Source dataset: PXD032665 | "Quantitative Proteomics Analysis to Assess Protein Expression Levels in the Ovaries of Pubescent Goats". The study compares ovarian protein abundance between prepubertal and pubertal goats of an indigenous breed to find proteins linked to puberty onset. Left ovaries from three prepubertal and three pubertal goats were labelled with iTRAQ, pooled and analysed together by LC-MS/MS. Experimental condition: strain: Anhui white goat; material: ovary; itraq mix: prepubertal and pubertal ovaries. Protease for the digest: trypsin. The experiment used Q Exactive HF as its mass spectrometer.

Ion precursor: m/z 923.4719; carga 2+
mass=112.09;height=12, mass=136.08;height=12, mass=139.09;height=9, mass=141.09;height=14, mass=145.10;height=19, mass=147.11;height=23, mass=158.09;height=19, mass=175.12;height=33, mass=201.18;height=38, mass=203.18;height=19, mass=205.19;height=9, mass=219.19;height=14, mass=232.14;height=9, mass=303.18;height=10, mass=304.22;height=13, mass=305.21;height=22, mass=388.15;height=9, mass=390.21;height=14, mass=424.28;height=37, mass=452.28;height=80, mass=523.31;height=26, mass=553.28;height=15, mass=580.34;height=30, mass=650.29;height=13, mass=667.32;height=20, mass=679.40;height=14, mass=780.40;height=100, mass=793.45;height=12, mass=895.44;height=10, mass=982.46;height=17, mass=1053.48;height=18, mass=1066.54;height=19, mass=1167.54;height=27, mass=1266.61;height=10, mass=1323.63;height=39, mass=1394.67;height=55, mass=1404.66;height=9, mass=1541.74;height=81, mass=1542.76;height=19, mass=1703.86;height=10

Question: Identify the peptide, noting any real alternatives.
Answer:
- (+304.21)-FAGVNASDINYSAGR 0.99

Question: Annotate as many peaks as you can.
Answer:
175.12,y1
232.14,y2
303.18,y3
390.21,y4
553.28,y5
667.32,y6
780.40,y7
895.44,y8
982.46,y9
1053.48,y10
1167.54,y11
1266.61,y12
1323.63,y13
1394.67,y14
452.28,b1
523.31,b2
580.34,b3
679.40,b4
793.45,b5
1066.54,b8
158.09,y1-NH3
650.29,y6-NH3
424.28,a1
388.15,int NASD
112.09,immonium R-NH3
136.08,immonium Y

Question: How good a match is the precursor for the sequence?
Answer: Since the calculated m/z is 923.4735, the error works out to -1.7 ppm.